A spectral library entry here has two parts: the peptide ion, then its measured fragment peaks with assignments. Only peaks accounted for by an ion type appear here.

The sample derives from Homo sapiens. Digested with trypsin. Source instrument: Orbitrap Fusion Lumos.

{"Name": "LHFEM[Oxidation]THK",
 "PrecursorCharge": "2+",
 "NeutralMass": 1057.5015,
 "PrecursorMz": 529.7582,
 "moz": [102.055,110.071,129.102,130.086,147.113,223.155,239.114,251.150,257.138,266.160,284.170,285.135,385.219,398.218,441.217,464.208,473.215,497.758,520.753,532.258,597.296,661.294,744.367,790.362,808.364,881.424],
 "rel": [3,20,13,5,10,27,2,100,2,4,7,4,4,18,20,14,68,19,11,4,6,14,34,9,74,3],
 "annotation": ["immonium E","immonium H","y1-18","y1-17","y1","a2","int. TH","b2","int. HF-28","y2-18","y2","int. HF","y3","b3","y7-64^2+","y7-18^2+","y7^2+","p-64^2+","p-18^2+","y4","y5-64","y5","y6-64","y6-18","y6","y7-64"]}
How sure: confident